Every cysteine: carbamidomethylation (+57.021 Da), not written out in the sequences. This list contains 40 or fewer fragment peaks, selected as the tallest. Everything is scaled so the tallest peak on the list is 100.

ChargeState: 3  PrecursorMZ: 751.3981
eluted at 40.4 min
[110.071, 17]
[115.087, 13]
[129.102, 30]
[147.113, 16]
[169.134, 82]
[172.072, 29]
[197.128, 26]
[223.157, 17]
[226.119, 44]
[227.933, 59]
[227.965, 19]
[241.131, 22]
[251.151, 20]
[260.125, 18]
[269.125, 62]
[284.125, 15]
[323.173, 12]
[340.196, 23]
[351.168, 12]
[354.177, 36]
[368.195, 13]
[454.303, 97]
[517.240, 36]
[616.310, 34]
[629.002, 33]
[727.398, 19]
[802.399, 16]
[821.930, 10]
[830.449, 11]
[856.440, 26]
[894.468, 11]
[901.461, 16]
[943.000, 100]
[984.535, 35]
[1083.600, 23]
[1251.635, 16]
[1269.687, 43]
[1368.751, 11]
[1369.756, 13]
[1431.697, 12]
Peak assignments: y16++ (943.000); y4+ (454.303); int. PV-CO (169.134); b3+ (269.125); int. PQ (226.119); y11+ (1269.687); int. PQQ (354.177); int. PQQY (517.240); y9+ (984.535); int. PQQYV (616.310); y1-H2O+ (129.102); b2+ (172.072); y8+ (856.440); int. PV (197.128); y10+ (1083.600); a4+ (340.196); a3+ (241.131); y7+ (727.398); y1+ (147.113); b4+ (368.195); y12+ 13C (1369.756); b4-NH3+ (351.168); y14++ (830.449); y15++ (894.468); y12+ (1368.751); y14-NH3++ (821.930)
Possible sequences:
1) GNPVPQQYVWVKEGSEPPLK	firm, 99%
PTMs: none
Precursor mass error: +3.9 ppm
Bond coverage: 13 of 19
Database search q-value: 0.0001
Protein: Cell adhesion molecule 3 (Cadm3, Q99N28)
Protein positions: 256-275
Species: Mus musculus
Neutral mass: 2251.172 Da

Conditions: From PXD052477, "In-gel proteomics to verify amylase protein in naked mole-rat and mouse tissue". Species listed for the study: Mus musculus and Heterocephalus glaber. Sample conditions: extract: in-gel tryptic digest. The protein sample was treated with trypsin for digestion. MS2 spectra: HCD, acquired on Orbitrap Exploris 480.